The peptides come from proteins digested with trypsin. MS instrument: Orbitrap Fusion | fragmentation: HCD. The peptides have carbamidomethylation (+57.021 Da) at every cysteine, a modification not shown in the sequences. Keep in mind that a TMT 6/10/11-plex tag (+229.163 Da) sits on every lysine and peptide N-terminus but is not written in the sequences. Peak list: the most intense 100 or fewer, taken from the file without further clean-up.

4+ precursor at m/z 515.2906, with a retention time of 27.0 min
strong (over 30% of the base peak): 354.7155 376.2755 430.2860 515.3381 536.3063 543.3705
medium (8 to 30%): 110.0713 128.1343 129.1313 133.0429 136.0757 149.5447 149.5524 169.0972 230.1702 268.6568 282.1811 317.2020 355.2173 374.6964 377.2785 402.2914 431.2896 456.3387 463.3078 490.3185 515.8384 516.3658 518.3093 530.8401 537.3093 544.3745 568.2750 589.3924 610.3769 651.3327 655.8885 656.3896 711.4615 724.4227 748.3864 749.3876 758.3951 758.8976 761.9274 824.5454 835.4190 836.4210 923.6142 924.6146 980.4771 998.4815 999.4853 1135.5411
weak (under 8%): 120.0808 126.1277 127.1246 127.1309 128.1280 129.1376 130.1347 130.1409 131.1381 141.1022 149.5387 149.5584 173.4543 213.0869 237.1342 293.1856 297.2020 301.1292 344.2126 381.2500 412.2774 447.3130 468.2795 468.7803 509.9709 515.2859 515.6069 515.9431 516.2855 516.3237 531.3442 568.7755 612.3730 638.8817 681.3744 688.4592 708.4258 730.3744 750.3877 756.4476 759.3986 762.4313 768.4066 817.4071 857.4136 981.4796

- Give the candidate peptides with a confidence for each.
  * SIIPAIVHYSPDCK (99%)

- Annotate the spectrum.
  b2 430.2860, y1 376.2755, b3 543.3705, y2 536.3063, y5 835.4190, b2 isotope 431.2896, y4 748.3864, immonium H 110.0713, b1 317.2020, b3 isotope 544.3745, intact tag 230.1702, y6 998.4815, a2 402.2914, b7 923.6142, y4 isotope 749.3876, b10 2+ 655.8885, y11 2+ 758.3951, y3 651.3327, int. PAIVH 518.3093, y2 isotope 537.3093, int. IPA 282.1811, y11 2+ isotope 758.8976, y5 isotope 836.4210, b5 711.4615, int. PA 169.0972, y2 2+ 268.6568, immonium Y 136.0757, b8 2+ 530.8401, y7 1135.5411, tag reporter 129.1313, y4 2+ 374.6964, b6 824.5454, y7 2+ 568.2750, b10 2+ isotope 656.3896, y6 isotope 999.4853, tag reporter 128.1343, immonium C(cam) 133.0429, y1 isotope 377.2785, b12 2+ 761.9274, y6-H2O 980.4771, b7 isotope 924.6146, tag reporter 127.1246, int. HY 301.1292, int. VH 237.1342, tag reporter 127.1309, tag reporter 126.1277, tag reporter 131.1381, b12 2+ isotope 762.4313, tag reporter 128.1280, int. PAIVHY 681.3744, tag reporter 130.1347, int. PD 213.0869, int. PA-CO 141.1022, tag reporter 129.1376, y4 2nd isotope 750.3877, int. PAIV 381.2500, y4-H2O 730.3744, b9 2+ 612.3730, tag reporter 130.1409, y5-H2O 817.4071, y11 2+ 2nd isotope 759.3986, b2-H2O 412.2774, y7 2+ isotope 568.7755, y6-H2O isotope 981.4796, b8 2+ isotope 531.3442

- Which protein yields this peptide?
  L-lactate dehydrogenase C chain (LDHC, P07864), residues 119 to 132.

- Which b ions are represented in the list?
  b1, b2, b3, b5, b6, b7, b8, b9, b10 and b12.